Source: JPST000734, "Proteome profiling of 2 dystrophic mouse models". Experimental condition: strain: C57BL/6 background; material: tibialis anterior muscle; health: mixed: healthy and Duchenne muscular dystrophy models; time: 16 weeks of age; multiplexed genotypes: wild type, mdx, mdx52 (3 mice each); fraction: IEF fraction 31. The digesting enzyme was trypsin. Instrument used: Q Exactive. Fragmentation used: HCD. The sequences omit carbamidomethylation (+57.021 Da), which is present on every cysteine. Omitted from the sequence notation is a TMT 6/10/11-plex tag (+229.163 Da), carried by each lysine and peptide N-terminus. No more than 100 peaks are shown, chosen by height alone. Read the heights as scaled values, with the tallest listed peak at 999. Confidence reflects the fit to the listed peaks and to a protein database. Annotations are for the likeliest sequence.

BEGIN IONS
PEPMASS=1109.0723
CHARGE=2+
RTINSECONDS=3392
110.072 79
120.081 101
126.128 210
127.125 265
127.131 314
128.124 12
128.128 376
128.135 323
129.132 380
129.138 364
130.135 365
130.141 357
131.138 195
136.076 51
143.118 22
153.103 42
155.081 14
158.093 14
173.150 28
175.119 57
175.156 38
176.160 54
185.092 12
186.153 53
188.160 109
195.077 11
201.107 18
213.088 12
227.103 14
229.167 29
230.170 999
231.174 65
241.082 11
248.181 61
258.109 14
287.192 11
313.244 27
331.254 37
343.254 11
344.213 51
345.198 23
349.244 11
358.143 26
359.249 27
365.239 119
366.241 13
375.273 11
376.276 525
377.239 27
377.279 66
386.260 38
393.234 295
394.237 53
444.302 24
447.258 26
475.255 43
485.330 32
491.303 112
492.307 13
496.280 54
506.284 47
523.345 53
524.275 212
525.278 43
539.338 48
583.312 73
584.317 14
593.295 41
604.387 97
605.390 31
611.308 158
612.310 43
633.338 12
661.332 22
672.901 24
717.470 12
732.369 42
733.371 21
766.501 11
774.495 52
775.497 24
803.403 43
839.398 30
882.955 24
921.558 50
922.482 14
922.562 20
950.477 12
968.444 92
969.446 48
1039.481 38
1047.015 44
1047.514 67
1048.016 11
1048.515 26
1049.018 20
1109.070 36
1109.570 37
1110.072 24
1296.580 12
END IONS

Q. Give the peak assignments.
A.
230.17 cleaved tag
376.28 y1
129.13 reporter ion
128.13 reporter ion
130.14 reporter ion
129.14 reporter ion
130.14 reporter ion
128.14 reporter ion
127.13 reporter ion
393.23 b1
127.13 reporter ion
524.28 b2
126.13 reporter ion
131.14 reporter ion
611.31 b3
365.24 a1
491.30 y2
120.08 imm. F
604.39 y3
968.44 b6
583.31 a3
377.28 y1+i
231.17 cleaved tag+i
496.28 a2
394.24 b1+i
774.50 y5
136.08 imm. Y
921.56 y6
969.45 b6+i
525.28 b2+i
612.31 b3+i
593.30 b3-18
1039.48 b7
1109.57 prec^2+i
1109.07 prec^2
605.39 y3+i
839.40 b5
359.25 y1-17
358.14 int PME
1110.07 prec^2+2i
775.50 y5+i
922.56 y6+i
258.11 int QE
584.32 a3+i
366.24 a1+i
492.31 y2+i
185.09 int SP
1296.58 b9
717.47 y4
128.12 reporter ion

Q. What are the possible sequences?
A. YMSPMEAQEFGILDK
Match probability: 99%
Next best: none close

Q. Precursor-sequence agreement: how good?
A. Error +1.7 ppm vs. calculated m/z 1109.0704.